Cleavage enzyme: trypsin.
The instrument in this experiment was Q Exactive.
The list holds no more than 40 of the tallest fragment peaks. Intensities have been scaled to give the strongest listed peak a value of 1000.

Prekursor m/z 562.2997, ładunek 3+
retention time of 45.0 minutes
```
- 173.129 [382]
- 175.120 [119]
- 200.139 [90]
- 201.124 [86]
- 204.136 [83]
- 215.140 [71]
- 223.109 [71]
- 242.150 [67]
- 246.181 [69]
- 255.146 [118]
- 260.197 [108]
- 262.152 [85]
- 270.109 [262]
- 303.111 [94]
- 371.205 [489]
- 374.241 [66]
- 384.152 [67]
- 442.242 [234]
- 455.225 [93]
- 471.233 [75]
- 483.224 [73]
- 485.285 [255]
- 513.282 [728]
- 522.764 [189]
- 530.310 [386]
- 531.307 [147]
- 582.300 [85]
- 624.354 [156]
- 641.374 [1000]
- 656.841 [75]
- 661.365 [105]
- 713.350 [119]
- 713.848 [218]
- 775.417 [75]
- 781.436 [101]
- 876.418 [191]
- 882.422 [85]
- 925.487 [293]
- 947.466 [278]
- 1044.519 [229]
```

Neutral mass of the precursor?
M = (m/z − 1.00728) × 3 = 1683.877 Da.

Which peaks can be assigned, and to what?
| m/z | ion |
|---|---|
| 260.197 | y(2) |
| 374.241 | y(3) |
| 661.365 | y(6) |
| 775.417 | y(7) |
| 947.466 | y(9) |
| 1044.519 | y(10) |
| 522.764 | y(10)²⁺ |
| 371.205 | b(3) |
| 442.242 | b(4) |
| 513.282 | b(5) |
| 641.374 | b(6) |
| 713.350 | b(14)²⁺ |
| 624.354 | b(6)-NH3 |
| 582.300 | b(12)-NH3²⁺ |
| 485.285 | a(5) |
| 200.139 | internal AK |
| 270.109 | internal PGD |
| 303.111 | internal GMN |
| 384.152 | internal PGDN |
| 483.224 | internal PGDNV |

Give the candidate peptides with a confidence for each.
{"RVDAAKPGDNVGMNIK": "near certain, 99%"}

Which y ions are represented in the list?
y2, y3, y6, y7, y9 and y10.

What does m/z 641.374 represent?
m/z 641.374: b(6), the first 6 residues (RVDAAK), charge 1+.